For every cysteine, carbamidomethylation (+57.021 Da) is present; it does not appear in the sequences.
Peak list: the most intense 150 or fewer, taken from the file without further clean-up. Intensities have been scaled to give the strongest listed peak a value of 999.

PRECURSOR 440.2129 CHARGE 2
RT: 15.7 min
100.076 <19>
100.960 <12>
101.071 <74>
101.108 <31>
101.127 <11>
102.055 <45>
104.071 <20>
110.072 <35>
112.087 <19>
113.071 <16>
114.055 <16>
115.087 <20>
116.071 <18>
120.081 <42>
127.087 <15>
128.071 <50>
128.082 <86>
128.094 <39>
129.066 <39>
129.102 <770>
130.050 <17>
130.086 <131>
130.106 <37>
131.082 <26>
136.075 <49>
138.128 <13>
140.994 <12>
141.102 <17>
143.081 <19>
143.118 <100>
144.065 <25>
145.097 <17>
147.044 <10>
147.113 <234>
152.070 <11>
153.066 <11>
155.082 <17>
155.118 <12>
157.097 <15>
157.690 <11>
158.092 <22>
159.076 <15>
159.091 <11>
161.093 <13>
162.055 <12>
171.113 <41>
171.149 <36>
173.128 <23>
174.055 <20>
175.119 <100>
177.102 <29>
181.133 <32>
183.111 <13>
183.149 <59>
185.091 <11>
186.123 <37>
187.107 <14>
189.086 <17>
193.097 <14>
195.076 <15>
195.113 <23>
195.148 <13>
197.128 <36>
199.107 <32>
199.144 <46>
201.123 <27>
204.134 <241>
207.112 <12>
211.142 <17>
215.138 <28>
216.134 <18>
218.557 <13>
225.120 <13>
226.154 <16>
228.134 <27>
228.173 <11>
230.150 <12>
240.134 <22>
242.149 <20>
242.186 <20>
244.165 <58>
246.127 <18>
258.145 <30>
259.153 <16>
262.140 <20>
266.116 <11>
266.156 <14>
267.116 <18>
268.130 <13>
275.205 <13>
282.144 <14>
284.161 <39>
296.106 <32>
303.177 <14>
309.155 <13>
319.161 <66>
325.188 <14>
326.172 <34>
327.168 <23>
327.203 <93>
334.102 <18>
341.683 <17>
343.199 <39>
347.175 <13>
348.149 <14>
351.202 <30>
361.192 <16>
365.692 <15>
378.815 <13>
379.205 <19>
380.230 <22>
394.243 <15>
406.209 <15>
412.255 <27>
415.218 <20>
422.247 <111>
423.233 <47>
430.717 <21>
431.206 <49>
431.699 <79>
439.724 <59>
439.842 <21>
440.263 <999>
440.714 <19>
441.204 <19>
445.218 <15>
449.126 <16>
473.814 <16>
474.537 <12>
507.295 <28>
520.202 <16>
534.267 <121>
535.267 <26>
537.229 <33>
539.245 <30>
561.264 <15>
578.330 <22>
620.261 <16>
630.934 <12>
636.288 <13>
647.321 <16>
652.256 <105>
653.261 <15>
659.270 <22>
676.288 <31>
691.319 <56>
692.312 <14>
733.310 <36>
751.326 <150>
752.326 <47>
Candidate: KVDW(+31.99)DGK
Assignment confidence: 90%
Molecular formula: C38H58N10O14 | Explained intensity: 35% | Bonds covered: 6 of 6 | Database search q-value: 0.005 | Organism: Marchantia polymorpha | Residues whose order the peaks leave open: none
Annotation: 101.108 [a1], 129.102 [y1-H2O], 130.086 [y1-NH3], 130.106 [y1-H2O isotope], 147.113 [y1], 159.091 [immonium W], 186.123 [y2-H2O], 187.107 [y2-NH3], 204.134 [y2], 211.142 [b2-NH3], 228.173 [b2], 319.161 [y3], 325.188 [b3-H2O], 326.172 [b3-NH3], 343.199 [b3], 431.206 [prec-H2O^2+], 431.699 [prec-NH3^2+], 520.202 [y4-NH3], 537.229 [y4], 561.264 [b4], 652.256 [y5], 653.261 [y5 isotope], 659.270 [b5-NH3], 676.288 [b5], 733.310 [b6], 751.326 [y6], 752.326 [y6 isotope]

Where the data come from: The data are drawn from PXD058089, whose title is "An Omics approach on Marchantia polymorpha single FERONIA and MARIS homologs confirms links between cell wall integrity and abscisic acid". Taxonomy: Marchantia polymorpha. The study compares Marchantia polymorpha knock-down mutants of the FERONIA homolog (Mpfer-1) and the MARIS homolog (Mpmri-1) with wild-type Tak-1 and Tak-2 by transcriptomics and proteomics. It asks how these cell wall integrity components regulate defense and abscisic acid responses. Recorded for this sample: run type: fraction series; material: thallus with rhizoids; pooled conditions: Tak-1, Tak-2, Mpfer-1, Mpmri-1; extract: strong cation exchange fractionation; fraction: SCX fraction 7. Proteolytic enzyme: trypsin. Instrument = Q Exactive Plus; fragmentation = HCD.